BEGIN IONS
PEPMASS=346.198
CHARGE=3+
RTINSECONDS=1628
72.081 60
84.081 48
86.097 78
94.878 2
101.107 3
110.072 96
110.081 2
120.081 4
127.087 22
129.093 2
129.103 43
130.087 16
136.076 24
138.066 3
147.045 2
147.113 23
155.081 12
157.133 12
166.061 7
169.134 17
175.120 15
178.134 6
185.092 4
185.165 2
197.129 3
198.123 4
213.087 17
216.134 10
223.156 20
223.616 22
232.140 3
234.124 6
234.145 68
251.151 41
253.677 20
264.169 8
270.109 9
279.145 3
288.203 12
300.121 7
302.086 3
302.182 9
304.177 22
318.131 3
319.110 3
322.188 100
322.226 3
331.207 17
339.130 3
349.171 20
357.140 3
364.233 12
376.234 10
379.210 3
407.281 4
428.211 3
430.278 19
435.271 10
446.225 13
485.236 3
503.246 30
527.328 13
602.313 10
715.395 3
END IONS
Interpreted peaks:
ion	m/z
y1	147.113
y2	234.145
y3	349.171
y4	446.225
y4^2	223.616
y5	503.246
y6	602.313
y7	715.395
b3	322.188
b4	435.271
y1-H2O	129.103
y1-NH3	130.087
y2-H2O	216.134
y4-H2O	428.211
y5-H2O	485.236
b3-H2O	304.177
a2	157.133
internal-GP-CO	127.087
internal-GP	155.081
internal-PD-CO	185.092
internal-PD	213.087
internal-LH-CO	223.156
internal-LH	251.151
internal-GPD	270.109
internal-PDS	300.121
internal-GPDS	357.140
internal-LHI	364.233
Imm-V	72.081
Imm-K-NH3	84.081
Imm-L/I	86.097
Imm-K	101.107
Imm-H	110.072
Ranked matches:
1. ALHIVGPDSK (very strong)
Chemical formula: C46H77N13O14; Matched intensity: 78%; Backbone bonds with an ion: 7 of 9; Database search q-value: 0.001; Precursor neutral mass: 1035.572 Da; Order not fixed by the main ion series: A1-H3

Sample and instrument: The biological source of the sample is Arabidopsis thaliana. The proteins underwent trypsin digestion. The instrument in this experiment was Q Exactive HF; ions were fragmented by HCD.